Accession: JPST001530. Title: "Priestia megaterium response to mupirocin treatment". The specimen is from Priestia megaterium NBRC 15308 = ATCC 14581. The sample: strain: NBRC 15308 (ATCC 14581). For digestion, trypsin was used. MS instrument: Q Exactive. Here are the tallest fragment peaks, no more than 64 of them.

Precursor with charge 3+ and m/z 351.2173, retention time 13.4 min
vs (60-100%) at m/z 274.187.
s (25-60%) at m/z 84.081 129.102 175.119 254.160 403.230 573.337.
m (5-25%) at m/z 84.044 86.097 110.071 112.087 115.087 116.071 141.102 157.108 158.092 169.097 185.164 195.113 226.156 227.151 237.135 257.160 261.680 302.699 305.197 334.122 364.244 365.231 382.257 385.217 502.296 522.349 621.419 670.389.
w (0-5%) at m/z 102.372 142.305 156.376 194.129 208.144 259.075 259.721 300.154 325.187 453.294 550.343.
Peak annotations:
| m/z | ion |
|---|---|
| 84.04 | imm(E-18) |
| 84.08 | imm(K-17) |
| 112.09 | imm(R-17) |
| 141.10 | internal PA-28 |
| 157.11 | y(1)-18 |
| 158.09 | y(1)-17 |
| 169.10 | internal PA |
| 175.12 | y(1) |
| 226.16 | internal PK |
| 237.14 | b(2)-17 |
| 254.16 | b(2) |
| 257.16 | y(2)-17 |
| 274.19 | y(2) |
| 300.15 | internal AVE |
| 364.24 | b(3)-18 |
| 365.23 | b(3)-17 |
| 382.26 | b(3) |
| 385.22 | y(3)-18 |
| 403.23 | y(3) |
| 502.30 | y(4) |
| 522.35 | a(5) |
| 550.34 | b(5) |
| 573.34 | y(5) |
| 670.39 | y(6) |
Sequence: RPKPAVEVR
Certainty: very high, 99%
Mods: none; Molecular formula: C46H82N16O12; Calculated monoisotopic mass: 1050.6298 Da; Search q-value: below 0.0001; Observed mass: 1050.630 Da